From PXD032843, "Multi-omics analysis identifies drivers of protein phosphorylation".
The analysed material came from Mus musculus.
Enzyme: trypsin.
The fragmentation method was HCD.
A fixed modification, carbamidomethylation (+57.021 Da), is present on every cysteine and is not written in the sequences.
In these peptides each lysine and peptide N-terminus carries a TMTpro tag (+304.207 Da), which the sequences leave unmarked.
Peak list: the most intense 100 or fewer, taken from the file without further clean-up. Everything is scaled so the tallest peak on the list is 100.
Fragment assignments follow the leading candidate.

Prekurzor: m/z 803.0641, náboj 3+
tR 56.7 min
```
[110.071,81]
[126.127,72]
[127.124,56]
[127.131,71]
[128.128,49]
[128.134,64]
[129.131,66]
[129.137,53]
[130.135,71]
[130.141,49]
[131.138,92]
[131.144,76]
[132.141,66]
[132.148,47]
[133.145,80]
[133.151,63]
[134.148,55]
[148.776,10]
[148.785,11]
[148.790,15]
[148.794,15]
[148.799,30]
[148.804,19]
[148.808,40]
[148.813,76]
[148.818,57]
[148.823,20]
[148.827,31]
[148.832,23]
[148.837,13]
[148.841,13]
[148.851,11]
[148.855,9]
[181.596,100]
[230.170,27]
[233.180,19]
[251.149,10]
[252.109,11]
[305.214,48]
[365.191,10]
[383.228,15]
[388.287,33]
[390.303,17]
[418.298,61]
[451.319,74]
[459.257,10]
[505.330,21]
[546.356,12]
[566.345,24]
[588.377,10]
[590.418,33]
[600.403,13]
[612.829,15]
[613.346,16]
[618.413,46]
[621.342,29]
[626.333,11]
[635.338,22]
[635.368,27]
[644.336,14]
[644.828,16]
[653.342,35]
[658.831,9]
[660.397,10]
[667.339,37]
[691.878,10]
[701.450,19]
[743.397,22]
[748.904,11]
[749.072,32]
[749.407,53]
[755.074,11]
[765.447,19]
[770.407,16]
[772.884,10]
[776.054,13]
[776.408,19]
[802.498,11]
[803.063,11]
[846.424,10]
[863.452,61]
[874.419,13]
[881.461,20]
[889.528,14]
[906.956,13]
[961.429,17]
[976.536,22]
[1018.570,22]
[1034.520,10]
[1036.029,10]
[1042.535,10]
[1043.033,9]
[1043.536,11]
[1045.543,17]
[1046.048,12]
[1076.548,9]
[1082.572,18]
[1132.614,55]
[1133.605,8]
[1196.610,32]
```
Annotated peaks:
- reporter, 131.138
- imm(H), 110.071
- reporter, 133.145
- reporter, 131.144
- y1, 451.319
- reporter, 126.127
- reporter, 130.135
- reporter, 127.131
- reporter, 129.131
- reporter, 132.141
- reporter, 128.134
- reporter, 133.151
- b1, 418.298
- y5-H3PO4, 863.452
- reporter, 127.124
- b8-CH4SO, 1132.614
- reporter, 134.148
- y4-H3PO4, 749.407
- reporter, 129.137
- reporter, 128.128
- reporter, 130.141
- intact tag, 305.214
- reporter, 132.148
- b3, 618.413
- b9++, 667.339
- a3, 590.418
- b8, 1196.610
- y3-H3PO4, 635.368
- y2, 566.345
- y6-H3PO4, 976.536
- b7-CH4SO, 1018.570
- b2, 505.330
- b4, 765.447
- b4-CH4SO, 701.450
- b7, 1082.572
- a1, 390.303
- y5, 961.429
- p-H3PO4+++, 770.407
- b6-CH4SO, 889.528
- b3-H2O, 600.403
- b5-CH4SO, 802.498
- p+++, 803.063
- internal NHL, 365.191
- y11-H3PO4++, 772.884
- b9-NH3++, 658.831
Interpretation: LSIM[Oxidation]TSENHLNNS[Phospho]DK [0.99]
Modified residues: oxidation on M4 and phosphorylation on S13; Organism: Mus musculus; Measured neutral mass: 2406.170 Da; Residues whose order the peaks leave open: T5-E7, N11-S13